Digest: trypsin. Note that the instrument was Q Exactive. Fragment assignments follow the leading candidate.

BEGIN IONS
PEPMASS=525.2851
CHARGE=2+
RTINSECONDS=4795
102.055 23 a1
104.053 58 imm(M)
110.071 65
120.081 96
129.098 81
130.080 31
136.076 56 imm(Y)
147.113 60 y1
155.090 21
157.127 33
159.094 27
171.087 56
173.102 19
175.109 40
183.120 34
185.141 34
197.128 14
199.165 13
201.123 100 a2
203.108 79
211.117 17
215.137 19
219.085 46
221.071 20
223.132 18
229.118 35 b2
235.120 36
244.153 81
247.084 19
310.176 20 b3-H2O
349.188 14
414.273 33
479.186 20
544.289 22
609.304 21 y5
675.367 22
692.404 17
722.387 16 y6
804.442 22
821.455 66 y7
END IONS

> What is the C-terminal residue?
Lysine (K)

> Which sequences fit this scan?
EVVLAMYPK, probability 90%

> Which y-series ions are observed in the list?
y1, y5, y6 and y7.

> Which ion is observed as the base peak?
m/z 201.123, ion a2, the first 2 residues (EV), charge 1+, minus CO.

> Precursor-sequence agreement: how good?
A theoretical m/z of 525.2886 puts the error at -6.7 ppm.

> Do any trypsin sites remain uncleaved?
No site was missed.